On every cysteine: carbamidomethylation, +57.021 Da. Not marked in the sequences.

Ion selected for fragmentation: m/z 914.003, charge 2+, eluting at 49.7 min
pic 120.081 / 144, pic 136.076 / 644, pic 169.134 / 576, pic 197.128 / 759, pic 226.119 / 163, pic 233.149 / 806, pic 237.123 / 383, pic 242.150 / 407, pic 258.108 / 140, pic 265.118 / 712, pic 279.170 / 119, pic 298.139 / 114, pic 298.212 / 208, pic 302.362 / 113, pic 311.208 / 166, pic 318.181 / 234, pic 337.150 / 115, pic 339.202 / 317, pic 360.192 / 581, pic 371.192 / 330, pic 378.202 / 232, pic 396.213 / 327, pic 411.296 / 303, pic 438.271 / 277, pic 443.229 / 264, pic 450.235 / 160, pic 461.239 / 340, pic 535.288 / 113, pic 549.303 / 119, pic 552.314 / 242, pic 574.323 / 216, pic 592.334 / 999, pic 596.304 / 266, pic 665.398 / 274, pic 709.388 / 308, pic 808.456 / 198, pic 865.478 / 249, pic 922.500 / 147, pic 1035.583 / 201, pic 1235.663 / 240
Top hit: IQEPGAIVNIAEPVYTL - 99%
Formula: C84H135N19O26; Cleavages seen: 10 of 16; Protein match: HlyD family secretion protein (lpg0658, Q5ZXS3); Position in protein: 173-189; Protein's organism: Legionella pneumophila; Neutral mass: 1825.991 Da; Stretches of unproven order: I1-Q2, P4-A6, A11-E12, P13-V14, T16-L17
Explained peaks:
pic 120.081 / 144 (n/a), pic 136.076 / 644 (immonium Y), pic 169.134 / 576 (int. PV-CO), pic 197.128 / 759 (int. PV), pic 226.119 / 163 (int. PGA), pic 233.149 / 806 (y2), pic 237.123 / 383 (int. YT-CO), pic 242.150 / 407 (b2), pic 258.108 / 140 (int. QE), pic 265.118 / 712 (int. YT), pic 279.170 / 119 (n/a), pic 298.139 / 114 (int. AEP), pic 298.212 / 208 (n/a), pic 302.362 / 113 (n/a), pic 311.208 / 166 (n/a), pic 318.181 / 234 (n/a), pic 337.150 / 115 (n/a), pic 339.202 / 317 (int. PGAI), pic 360.192 / 581 (int. PVY), pic 371.192 / 330 (b3), pic 378.202 / 232 (y3-H2O), pic 396.213 / 327 (y3), pic 411.296 / 303 (n/a), pic 438.271 / 277 (int. PGAIV), pic 443.229 / 264 (n/a), pic 450.235 / 160 (b4-H2O), pic 461.239 / 340 (int. PVYT), pic 535.288 / 113 (n/a), pic 549.303 / 119 (n/a), pic 552.314 / 242 (int. PGAIVN), pic 574.323 / 216 (y5-H2O), pic 592.334 / 999 (y5), pic 596.304 / 266 (b6), pic 665.398 / 274 (n/a), pic 709.388 / 308 (b7), pic 808.456 / 198 (b8), pic 865.478 / 249 (n/a), pic 922.500 / 147 (b9), pic 1035.583 / 201 (b10), pic 1235.663 / 240 (b12)

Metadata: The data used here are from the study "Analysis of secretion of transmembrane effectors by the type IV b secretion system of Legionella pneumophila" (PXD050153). Sample: Legionella pneumophila. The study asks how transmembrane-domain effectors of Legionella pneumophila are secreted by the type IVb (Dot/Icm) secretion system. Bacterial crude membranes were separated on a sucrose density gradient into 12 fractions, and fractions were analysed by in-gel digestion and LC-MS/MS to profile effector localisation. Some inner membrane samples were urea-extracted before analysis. Digestion was done with trypsin. The instrument was Q Exactive, and the fragmentation method was HCD.